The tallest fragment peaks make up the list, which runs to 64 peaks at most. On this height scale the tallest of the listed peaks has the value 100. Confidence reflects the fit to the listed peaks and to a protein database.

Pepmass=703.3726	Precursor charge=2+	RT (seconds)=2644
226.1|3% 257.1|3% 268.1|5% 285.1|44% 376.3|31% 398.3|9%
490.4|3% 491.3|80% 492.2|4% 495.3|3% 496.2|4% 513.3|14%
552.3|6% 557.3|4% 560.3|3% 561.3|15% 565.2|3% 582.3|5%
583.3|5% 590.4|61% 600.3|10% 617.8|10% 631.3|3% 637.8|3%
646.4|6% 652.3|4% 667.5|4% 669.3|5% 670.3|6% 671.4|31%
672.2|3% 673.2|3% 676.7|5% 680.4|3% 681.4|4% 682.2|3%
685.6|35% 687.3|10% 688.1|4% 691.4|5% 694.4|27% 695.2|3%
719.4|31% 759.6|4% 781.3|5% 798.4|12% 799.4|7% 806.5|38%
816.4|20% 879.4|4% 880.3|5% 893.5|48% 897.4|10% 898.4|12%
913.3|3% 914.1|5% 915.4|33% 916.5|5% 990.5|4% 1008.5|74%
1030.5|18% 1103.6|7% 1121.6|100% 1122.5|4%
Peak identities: 1121.6 = y8; 491.3 = y2; 1008.5 = y7; 590.4 = y3; 893.5 = y6; 285.1 = b3; 806.5 = y5; 915.4 = b9; 376.3 = y1; 719.4 = y4; 694.4 = precursor-H2O++; 816.4 = b8; 1030.5 = b10; 561.3 = y8++; 513.3 = b5; 898.4 = b9-NH3; 798.4 = b8-H2O; 600.3 = b6; 687.3 = b7; 897.4 = b9-H2O; 617.8 = y9++; 398.3 = b4; 1103.6 = y8-H2O; 646.4 = y10++; 670.3 = b7-NH3; 582.3 = b6-H2O; 268.1 = b3-NH3; 669.3 = b7-H2O; 916.5 = b9 isotope; 990.5 = y7-H2O; 1122.5 = y8 isotope; 492.2 = y2 isotope; 688.1 = b7 isotope; 257.1 = a3; 495.3 = b5-H2O
Suggested sequence: NGILDSSEVDK(+229.16) (0.99)
Modified residues: a TMT 6/10/11-plex tag on K11; Elemental formula: C56[13C]4H101N14[15N]O23; Theoretical neutral mass: 1404.7299 Da; Precursor error: +0.5 ppm; Explained intensity: 82%; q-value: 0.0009; Protein match: Diacylglycerol kinase alpha (DGKA, P23743); Species: Homo sapiens

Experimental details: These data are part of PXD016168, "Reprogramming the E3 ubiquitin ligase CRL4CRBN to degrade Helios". Sample: Homo sapiens. Sample details: run type: fraction series; strain: Jurkat; material: cells; health: T-cell acute lymphoblastic leukemia cell line; time: 4 hours; tmt channels: vehicle (DMSO) x3, ALV1 1 µM, ALV2 1 µM; fraction: 2. Protein digestion was performed with trypsin. The measurements used Orbitrap Fusion Lumos as the mass spectrometer and CID for fragmentation. Fragments were measured at unit resolution, so match them within 0.5 m/z.